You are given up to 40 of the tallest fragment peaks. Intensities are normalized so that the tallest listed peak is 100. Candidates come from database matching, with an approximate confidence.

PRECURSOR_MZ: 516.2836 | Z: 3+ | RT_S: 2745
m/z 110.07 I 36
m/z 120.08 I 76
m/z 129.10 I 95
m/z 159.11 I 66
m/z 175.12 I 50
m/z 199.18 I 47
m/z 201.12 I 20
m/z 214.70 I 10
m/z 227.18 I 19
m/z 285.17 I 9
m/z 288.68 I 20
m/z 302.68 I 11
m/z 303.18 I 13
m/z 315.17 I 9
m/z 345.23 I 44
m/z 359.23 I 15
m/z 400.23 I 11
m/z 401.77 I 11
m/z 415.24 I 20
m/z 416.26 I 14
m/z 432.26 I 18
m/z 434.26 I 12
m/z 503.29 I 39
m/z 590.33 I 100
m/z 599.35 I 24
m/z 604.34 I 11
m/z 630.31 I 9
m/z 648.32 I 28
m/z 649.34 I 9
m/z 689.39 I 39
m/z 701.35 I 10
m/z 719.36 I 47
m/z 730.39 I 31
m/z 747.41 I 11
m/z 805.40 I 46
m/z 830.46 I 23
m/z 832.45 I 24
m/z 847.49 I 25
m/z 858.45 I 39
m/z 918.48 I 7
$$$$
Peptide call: VERLTMQVSSLQR
Match probability: 0.99
Formula: C64H115N21O21S; Mass error: -0.5 ppm; Intensity explained: 37%; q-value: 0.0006; Protein: Protein DEK (Dek, Q7TNV0); Location: 67-79; Residues whose order the peaks leave open: V1-T5
Ions assigned: 175.12 y1; 303.18 y2; 416.26 y3; 503.29 y4; 590.33 y5; 689.39 y6; 599.35 b5; 730.39 b6; 858.45 b7; 285.17 y2-H2O; 400.23 y7-H2O++; 201.12 a2; 830.46 a7; 315.17 internal QVS

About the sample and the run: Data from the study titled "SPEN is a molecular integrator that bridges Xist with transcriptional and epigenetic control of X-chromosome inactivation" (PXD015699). This sample is of Mus musculus origin. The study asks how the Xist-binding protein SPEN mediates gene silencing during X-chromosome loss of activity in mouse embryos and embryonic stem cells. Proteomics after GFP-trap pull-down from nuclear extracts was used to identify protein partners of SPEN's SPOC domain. Experimental condition: material: nuclear extract; extract: GFP-trap immunoprecipitate. The peptides result from digestion with trypsin. MS/MS on Q Exactive HF-X, fragmentation by HCD.